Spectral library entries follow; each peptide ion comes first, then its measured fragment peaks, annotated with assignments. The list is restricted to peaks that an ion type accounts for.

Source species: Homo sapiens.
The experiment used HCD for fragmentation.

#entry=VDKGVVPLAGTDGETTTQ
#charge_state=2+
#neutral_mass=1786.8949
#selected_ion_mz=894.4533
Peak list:
101.071, int 3 <imm Q>
129.102, int 33 <int. GV-CO>
130.050, int 31 <y1-NH3>
147.076, int 71 <y1>
157.097, int 4 <int. GV>
183.149, int 7 <int. PL-CO>
185.092, int 7 <int. TT-H2O>
186.123, int 8 <int. KG>
203.102, int 4 <int. TT>
211.144, int 9 <int. PL>
230.113, int 12 <y2-H2O>
231.097, int 9 <y2-NH3>
244.128, int 9 <int. DK>
248.124, int 69 <y2>
256.165, int 10 <int. GVV>
282.181, int 5 <int. PLA>
285.190, int 3 <int. KGV>
302.098, int 3 <int. DGE>
325.185, int 5 <b3-H2O>
331.161, int 4 <y3-H2O>
343.197, int 9 <b3>
349.171, int 10 <y3>
382.207, int 5 <b4-H2O>
384.260, int 25 <int. KGVV>
400.219, int 14 <b4>
440.250, int 5 <int. PLAGT>
450.219, int 6 <y4>
471.292, int 13 <a5>
481.274, int 7 <b5-H2O>
499.286, int 54 <b5>
555.275, int 18 <int. PLAGTD>
570.361, int 23 <a6>
580.346, int 9 <b6-H2O>
598.355, int 100 <b6>
636.282, int 3 <y6>
751.303, int 6 <y7>
808.494, int 12 <b8>
821.419, int 4 <b17²⁺>
879.531, int 15 <b9>
891.364, int 4 <y9-H2O>
909.375, int 12 <y9>
936.541, int 3 <b10>
980.415, int 9 <y10>
1037.606, int 5 <b11>
1152.620, int 4 <b12>
1172.547, int 11 <y12-H2O>
1190.552, int 41 <y12>
1338.682, int 4 <b14>
1522.772, int 3 <b16-H2O>
Probability: 0.99

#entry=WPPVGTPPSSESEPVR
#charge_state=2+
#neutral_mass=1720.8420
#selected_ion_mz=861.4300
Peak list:
159.092, int 31 <imm W>
169.134, int 15 <int. PV-CO>
175.119, int 11 <y1>
197.129, int 11 <int. PV>
254.151, int 3 <int. PVG>
256.145, int 17 <a2>
284.139, int 11 <b2>
294.182, int 6 <int. PPV>
351.203, int 4 <int. PPVG>
355.198, int 4 <int. PVGT>
371.241, int 20 <y3>
381.193, int 6 <b3>
452.251, int 10 <int. PPVGT>
480.265, int 5 <b4>
542.768, int 20 <y10²⁺>
587.312, int 17 <y5>
620.319, int 4 <b6-H2O>
759.390, int 5 <y15-H2O²⁺>
768.391, int 47 <y15²⁺>
890.430, int 4 <y8>
987.479, int 16 <y9>
1066.512, int 5 <y10-H2O>
1084.528, int 100 <y10>
1185.565, int 10 <y11>
1242.585, int 22 <y12>
1420.686, int 4 <y14-H2O>
1421.710, int 9 <y14-NH3>
1438.729, int 58 <y14>
Probability: 0.99

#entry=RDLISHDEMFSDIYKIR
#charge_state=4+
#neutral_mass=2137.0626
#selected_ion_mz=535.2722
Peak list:
102.055, int 8 <imm E>
104.053, int 24 <imm M>
110.071, int 67 <imm H>
112.086, int 4 <imm R-NH3>
120.081, int 82 <imm F>
136.075, int 79 <imm Y>
173.128, int 7 <int. IS-CO>
175.119, int 30 <y1>
185.056, int 7 <int. SD-H2O>
200.139, int 8 <y3-NH3²⁺>
201.123, int 15 <int. IS>
203.066, int 6 <int. SD>
217.081, int 4 <int. DE-CO>
229.118, int 5 <int. DL>
245.077, int 14 <int. DE>
253.092, int 5 <int. HD>
272.134, int 8 <b2>
288.202, int 38 <y2>
290.184, int 18 <y4²⁺>
292.165, int 6 <int. YK>
346.725, int 19 <y5²⁺>
350.134, int 6 <int. FSD>
352.695, int 7 <b6-H2O²⁺>
361.701, int 7 <b6²⁺>
376.116, int 7 <int. DEM>
385.218, int 15 <b3>
404.240, int 5 <y6²⁺>
416.297, int 66 <y3>
419.212, int 34 <b7²⁺>
447.754, int 6 <y7²⁺>
470.307, int 7 <a4>
483.734, int 96 <b8²⁺>
498.302, int 25 <b4>
518.586, int 4 <y12³⁺>
518.920, int 5 <y12³⁺ iso1>
521.288, int 7 <y8²⁺>
530.770, int 5 <p-H2O⁴⁺>
531.019, int 8 <p-NH3⁴⁺>
549.255, int 54 <b9²⁺>
557.338, int 7 <a5>
567.324, int 14 <b5-H2O>
579.360, int 100 <y4>
585.334, int 31 <b5>
586.813, int 7 <y9²⁺>
622.786, int 16 <b10²⁺>
642.320, int 6 <y10-H2O²⁺>
657.296, int 11 <b11-H2O²⁺>
666.306, int 6 <b11²⁺>
692.445, int 16 <y5>
708.844, int 7 <y11²⁺>
714.812, int 16 <b12-H2O²⁺>
722.391, int 9 <b6>
723.817, int 63 <b12²⁺>
807.474, int 12 <y6>
894.499, int 20 <y7>
966.455, int 5 <b8>
Probability: 0.99

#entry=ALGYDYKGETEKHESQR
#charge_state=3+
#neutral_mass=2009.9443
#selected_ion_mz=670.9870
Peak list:
110.072, int 11 <imm H>
136.076, int 40 <imm Y>
157.134, int 100 <a2>
175.119, int 19 <y1>
185.129, int 38 <b2>
193.098, int 31 <int. GY-CO>
221.092, int 15 <int. GY>
239.114, int 2 <int. HE-CO>
242.150, int 17 <b3>
249.098, int 2 <int. HE-H2O>
251.104, int 3 <int. YD-CO>
267.109, int 8 <int. HE>
279.098, int 5 <int. YD>
292.167, int 9 <int. YK>
303.177, int 4 <y2>
328.660, int 42 <y5²⁺>
336.119, int 49 <int. GYD>
384.194, int 2 <y6-NH3²⁺>
390.211, int 46 <y3>
392.707, int 5 <y6²⁺>
449.205, int 3 <int. LGYD>
501.241, int 10 <y4-H2O>
502.231, int 5 <b5-H2O>
507.751, int 5 <y8²⁺>
519.253, int 60 <y4>
591.777, int 8 <y10-H2O²⁺>
600.785, int 27 <y10²⁺>
609.617, int 18 <y15³⁺>
647.313, int 15 <y16³⁺>
656.313, int 97 <y5>
664.833, int 25 <y11²⁺>
665.335, int 32 <y11²⁺ iso1>
737.853, int 5 <b13-H2O²⁺>
746.363, int 48 <y12²⁺>
767.386, int 3 <y6-NH3>
784.407, int 24 <y6>
794.879, int 4 <y13-H2O²⁺>
795.365, int 3 <y13-NH3²⁺>
795.868, int 4 <y13-NH3²⁺ iso1>
803.878, int 15 <y13²⁺>
804.375, int 22 <y13²⁺ iso1>
876.903, int 3 <y14-NH3²⁺>
885.402, int 10 <y14²⁺>
904.912, int 12 <y15-H2O²⁺>
905.414, int 14 <y15-NH3²⁺>
913.451, int 12 <y7>
913.922, int 59 <y15²⁺>
1014.492, int 22 <y8>
1125.539, int 19 <y9-H2O>
1143.551, int 4 <y9>
1183.531, int 4 <y10-NH3>
1200.560, int 49 <y10>
1328.668, int 5 <y11>
Probability: 0.99

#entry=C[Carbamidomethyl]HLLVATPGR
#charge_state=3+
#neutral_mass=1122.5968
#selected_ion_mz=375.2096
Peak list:
110.073, int 13 <imm H>
112.089, int 1 <imm R-NH3>
127.089, int 2 <int. PG-CO>
145.099, int 2 <int. AT-CO>
155.084, int 3 <int. PG>
158.095, int 2 <y1-NH3>
165.103, int 6 <y3²⁺>
173.095, int 3 <int. AT>
175.122, int 27 <y1>
199.183, int 3 <int. LL-CO>
215.119, int 4 <y2-NH3>
227.178, int 2 <int. LL>
232.144, int 16 <y2>
251.154, int 5 <int. HL>
270.108, int 2 <a2>
280.090, int 2 <b2-H2O>
298.101, int 28 <b2>
329.198, int 100 <y3>
364.238, int 1 <int. HLL>
383.192, int 8 <a3>
411.187, int 35 <b3>
430.248, int 18 <y4>
483.277, int 20 <y5-H2O>
496.277, int 7 <a4>
501.285, int 17 <y5>
524.274, int 27 <b4>
582.343, int 6 <y6-H2O>
623.344, int 15 <b5>
694.382, int 12 <b6>
Probability: 0.99